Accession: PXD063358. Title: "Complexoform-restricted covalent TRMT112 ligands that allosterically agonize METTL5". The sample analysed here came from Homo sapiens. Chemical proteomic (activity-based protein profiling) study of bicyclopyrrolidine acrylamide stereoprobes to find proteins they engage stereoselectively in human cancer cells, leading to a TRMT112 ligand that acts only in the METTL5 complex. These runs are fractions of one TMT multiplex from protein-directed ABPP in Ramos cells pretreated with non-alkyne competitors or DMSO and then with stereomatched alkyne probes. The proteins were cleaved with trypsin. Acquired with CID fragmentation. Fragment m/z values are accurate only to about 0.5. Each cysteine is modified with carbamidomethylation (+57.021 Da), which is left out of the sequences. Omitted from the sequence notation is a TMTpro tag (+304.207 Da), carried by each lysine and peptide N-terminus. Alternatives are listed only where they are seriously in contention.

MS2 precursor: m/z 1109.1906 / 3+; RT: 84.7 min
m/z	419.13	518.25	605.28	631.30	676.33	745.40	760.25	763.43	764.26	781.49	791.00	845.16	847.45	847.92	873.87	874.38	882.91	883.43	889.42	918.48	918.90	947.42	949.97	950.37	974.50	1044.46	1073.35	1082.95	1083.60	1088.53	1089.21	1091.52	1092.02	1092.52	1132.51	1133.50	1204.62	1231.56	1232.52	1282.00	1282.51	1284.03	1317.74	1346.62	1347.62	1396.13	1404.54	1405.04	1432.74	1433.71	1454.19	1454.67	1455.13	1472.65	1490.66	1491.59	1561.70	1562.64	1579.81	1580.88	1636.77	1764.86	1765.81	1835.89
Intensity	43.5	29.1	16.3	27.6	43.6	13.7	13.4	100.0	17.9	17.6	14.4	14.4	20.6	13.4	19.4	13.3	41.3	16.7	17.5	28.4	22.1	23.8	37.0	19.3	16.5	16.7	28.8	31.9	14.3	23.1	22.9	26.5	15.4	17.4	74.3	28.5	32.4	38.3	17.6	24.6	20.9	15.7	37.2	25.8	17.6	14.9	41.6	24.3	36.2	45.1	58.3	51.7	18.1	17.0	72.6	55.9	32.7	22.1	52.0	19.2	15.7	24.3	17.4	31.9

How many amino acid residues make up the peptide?
29 amino acid residues.

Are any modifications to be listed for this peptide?
Negative.

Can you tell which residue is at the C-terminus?
R, that is, arginine.

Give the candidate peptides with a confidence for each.
TAQASPNTELDFGGAAGSDVDQEEIVDER
How sure: 99%

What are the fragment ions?
419.13 is y3 +DER, 518.25 is y4 +V, 631.30 is y5 +I, 760.25 is y6 +E, 889.42 is y7 +E, 1132.51 is y9 +DQ, 1231.56 is y10 +V, 1346.62 is y11 +D, 1433.71 is y12 +S, 1490.66 is y13 +G, 1561.70 is y14 +A, 781.49 is y14++, 873.87 is y17++ +GGA, 947.42 is y18++ +F, 1282.00 is y24++, 605.28 is b3 +TAQ, 676.33 is b4 +A, 763.43 is b5 +S, 974.50 is b7 +PN, 1204.62 is b9 +TE, 1317.74 is b10 +L, 1432.74 is b11 +D, 1579.81 is b12 +F, 1636.77 is b13 +G, 847.45 is b14++ +G, 1764.86 is b15 +A, 882.91 is b15++, 1835.89 is b16 +A, 918.48 is b16++, 1284.03 is b23++, 1404.54 is b25++ +EI, 1454.19 is b26++ +V, 1472.65 is y13-H2O, 745.40 is b5-H2O, 1088.53 is b20-H2O++, 764.26 is b5 13C, 1133.50 is y9 13C, 1232.52 is y10 13C, 1347.62 is y11 13C, 1491.59 is y13 13C, 1562.64 is y14 13C, 1580.88 is b12 13C, 1765.81 is b15 13C

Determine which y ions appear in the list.
y3, y4, y5, y6, y7, y9, y10, y11, y12, y13, y14, y17, y18 and y24.